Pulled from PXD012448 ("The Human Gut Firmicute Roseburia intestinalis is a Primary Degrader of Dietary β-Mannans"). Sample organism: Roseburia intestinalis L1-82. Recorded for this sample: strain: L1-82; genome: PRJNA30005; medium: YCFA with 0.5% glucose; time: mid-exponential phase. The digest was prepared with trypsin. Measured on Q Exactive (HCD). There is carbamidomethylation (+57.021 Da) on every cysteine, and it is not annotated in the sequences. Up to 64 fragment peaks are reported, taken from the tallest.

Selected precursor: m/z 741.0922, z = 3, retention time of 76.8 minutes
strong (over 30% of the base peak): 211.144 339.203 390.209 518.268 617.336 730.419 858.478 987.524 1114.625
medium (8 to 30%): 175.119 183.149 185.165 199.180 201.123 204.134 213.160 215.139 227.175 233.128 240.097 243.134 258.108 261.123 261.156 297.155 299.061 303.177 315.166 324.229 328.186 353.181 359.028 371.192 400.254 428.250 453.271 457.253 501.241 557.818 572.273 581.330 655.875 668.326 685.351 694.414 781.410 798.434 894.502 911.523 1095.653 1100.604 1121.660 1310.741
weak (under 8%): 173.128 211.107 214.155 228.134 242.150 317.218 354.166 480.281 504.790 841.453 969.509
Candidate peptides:
#1 ISNIQEILPLLEQIVQSGAR | 99%
Modifications: none
Elemental formula: C98H169N27O31
Monoisotopic mass: 2220.2478 Da
Intensity explained: 79%
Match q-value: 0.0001
From protein: Chaperonin GroEL (groL, A0AAQ2Z755)
Position in protein: 225-244
Taxon: Roseburia intestinalis
Measured neutral mass: 2220.255 Da
Order not fixed by the main ion series: I1-S2, Q5-E6, P9-L10, G18-A19
Fragment annotation: 175.12 (y1), 303.18 (y3), 390.21 (y4), 518.27 (y5), 617.34 (y6), 730.42 (y7), 858.48 (y8), 987.52 (y9), 1100.60 (y10), 1310.74 (y12), 655.88 (y12^2+), 201.12 (b2), 315.17 (b3), 428.25 (b4), 685.35 (b6), 798.43 (b7), 911.52 (b8), 1121.66 (b10), 501.24 (y5-NH3), 841.45 (y8-NH3), 969.51 (y9-H2O), 297.16 (b3-H2O), 668.33 (b6-NH3), 781.41 (b7-NH3), 173.13 (a2), 400.25 (a4), 183.15 (LP-CO internal), 185.17 (IV-CO internal), 199.18 (IL-CO internal), 211.14 (LP internal), 213.16 (IV internal), 214.16 (IQ-CO internal), 215.14 (EI-CO internal), 227.18 (IL internal), 228.13 (NI internal), 240.10 (QE-H2O internal), 242.15 (IQ internal), 243.13 (EI internal), 258.11 (QE internal), 324.23 (ILP internal), 353.18 (IQE-H2O internal), 371.19 (IQE internal), 453.27 (EILP internal), 581.33 (PLLEQ internal), 694.41 (PLLEQI internal)